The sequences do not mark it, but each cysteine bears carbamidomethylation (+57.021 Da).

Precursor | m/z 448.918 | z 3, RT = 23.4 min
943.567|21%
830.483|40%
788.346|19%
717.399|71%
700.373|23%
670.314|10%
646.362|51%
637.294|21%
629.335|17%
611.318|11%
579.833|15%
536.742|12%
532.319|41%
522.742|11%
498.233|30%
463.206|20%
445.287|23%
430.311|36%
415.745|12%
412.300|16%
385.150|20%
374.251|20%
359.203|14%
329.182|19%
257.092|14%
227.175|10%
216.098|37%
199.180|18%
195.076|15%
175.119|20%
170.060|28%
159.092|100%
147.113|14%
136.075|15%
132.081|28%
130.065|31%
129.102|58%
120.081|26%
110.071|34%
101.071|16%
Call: WSQLLANSAARK
P(correct): 99%
Other possibilities: none found
Mods: none; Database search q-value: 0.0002; Protein match: Spectrin alpha chain, non-erythrocytic 1 (SPTAN1, Q13813); Position in protein: 2065-2076; Taxon: Homo sapiens; Measured neutral mass: 1343.732 Da; Residues whose order the peaks leave open: S2-Q3, A10-R11
Explained peaks:
- immonium Q, 101.071
- y1-H2O, 129.102
- y1, 147.113
- immonium W, 159.092
- internal LL-CO, 199.180
- internal SQ, 216.098
- internal LL, 227.175
- internal SQL, 329.182
- y7^2, 359.203
- y3, 374.251
- b3-NH3, 385.150
- y8^2, 415.745
- y4, 445.287
- b4-NH3, 498.233
- y5, 532.319
- y11^2, 579.833
- b5-NH3, 611.318
- y6-NH3, 629.335
- y6, 646.362
- y7-NH3, 700.373
- y7, 717.399
- y8, 830.483
- y9, 943.567

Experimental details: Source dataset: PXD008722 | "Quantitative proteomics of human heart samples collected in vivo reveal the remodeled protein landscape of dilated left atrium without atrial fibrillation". The sample material stems from Homo sapiens. Conditions of this sample: material: right atrium biopsy; clinical group: mitral valve regurgitation; fraction: 6. Proteolysis: trypsin. Acquisition details: instrument Q Exactive, fragmentation HCD.